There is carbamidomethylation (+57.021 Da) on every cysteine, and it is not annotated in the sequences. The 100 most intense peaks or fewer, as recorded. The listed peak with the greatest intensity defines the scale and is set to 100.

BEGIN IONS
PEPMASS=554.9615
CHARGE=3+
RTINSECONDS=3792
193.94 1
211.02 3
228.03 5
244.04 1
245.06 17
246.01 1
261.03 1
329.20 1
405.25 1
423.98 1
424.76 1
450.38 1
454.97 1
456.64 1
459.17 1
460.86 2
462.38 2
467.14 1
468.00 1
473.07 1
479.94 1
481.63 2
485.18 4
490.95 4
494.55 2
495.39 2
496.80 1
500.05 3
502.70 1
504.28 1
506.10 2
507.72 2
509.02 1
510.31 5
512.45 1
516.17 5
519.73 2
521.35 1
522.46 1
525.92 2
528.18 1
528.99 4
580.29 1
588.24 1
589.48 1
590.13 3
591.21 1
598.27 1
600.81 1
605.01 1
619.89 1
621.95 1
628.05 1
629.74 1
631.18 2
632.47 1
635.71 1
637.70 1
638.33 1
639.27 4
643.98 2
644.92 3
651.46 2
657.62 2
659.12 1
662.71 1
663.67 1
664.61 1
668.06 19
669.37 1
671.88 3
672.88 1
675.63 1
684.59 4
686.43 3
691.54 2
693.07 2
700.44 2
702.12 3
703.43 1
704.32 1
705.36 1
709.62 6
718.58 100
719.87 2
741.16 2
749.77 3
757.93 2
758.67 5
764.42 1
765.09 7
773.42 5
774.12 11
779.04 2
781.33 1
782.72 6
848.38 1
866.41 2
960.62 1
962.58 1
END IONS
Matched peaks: 211.02 = b2-NH3; 228.03 = b2; 485.18 = b5; 639.27 = y11^2+; 668.06 = y12^2+; 702.12 = b13^2+; 718.58 = y13^2+; 758.67 = b14^2+
Best match: VQTGVARTGKMLCIE
Match probability: 0.99
Mods: only the fixed ones; Molecular formula: C69H123N21O22S2; Theoretical neutral mass: 1661.8593 Da; Precursor mass error: +2.0 ppm; Explained intensity: 43%; Bond coverage: 6 of 14; Protein match: Ornithine aminotransferase car2 (car2, Q9P7L5); Location: 248-262; Neutral mass: 1661.863 Da

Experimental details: Origin (species): Schizosaccharomyces pombe OY26. Sample conditions: strain: oy26; material: whole cell lysate; extract: in-gel digest with GluC. Proteolytic enzyme: Glu-C. How were the spectra acquired? On LTQ Orbitrap Elite, using CID. Fragment masses are of low resolution, good to about 0.5 m/z.